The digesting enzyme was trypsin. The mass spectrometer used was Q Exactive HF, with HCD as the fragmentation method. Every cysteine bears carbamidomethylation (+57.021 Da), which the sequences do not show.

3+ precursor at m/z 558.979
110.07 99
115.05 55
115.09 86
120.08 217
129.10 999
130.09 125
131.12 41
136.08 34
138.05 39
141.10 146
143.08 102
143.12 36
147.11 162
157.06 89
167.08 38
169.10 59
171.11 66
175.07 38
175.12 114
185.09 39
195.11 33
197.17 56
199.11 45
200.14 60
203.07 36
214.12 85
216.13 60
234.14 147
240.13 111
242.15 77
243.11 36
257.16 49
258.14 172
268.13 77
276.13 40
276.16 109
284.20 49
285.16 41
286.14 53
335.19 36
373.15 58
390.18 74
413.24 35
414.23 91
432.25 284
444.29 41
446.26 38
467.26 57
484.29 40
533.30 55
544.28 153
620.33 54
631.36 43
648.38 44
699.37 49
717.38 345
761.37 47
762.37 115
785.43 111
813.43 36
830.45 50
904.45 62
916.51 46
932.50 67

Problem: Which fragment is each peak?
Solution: y1+ 147.11, y2+ 234.14, y3+ 335.19, y4+ 432.25, y5+ 533.30, y6+ 620.33, y7+ 717.38, y9+ 916.51, b4+ 484.29, b5+ 631.36, b7+ 830.45, y1-H2O+ 129.10, y1-NH3+ 130.09, y2-H2O+ 216.13, y4-H2O+ 414.23, y5-H2O++ 258.14, y7-H2O+ 699.37, b4-NH3+ 467.26, b7-NH3+ 813.43, int(PST-H2O) 268.13, int(PST) 286.14, int(QNF) 390.18, F immonium 120.08

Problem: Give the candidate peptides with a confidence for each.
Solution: {"KLQNFQAKPSTPTSK": 0.98}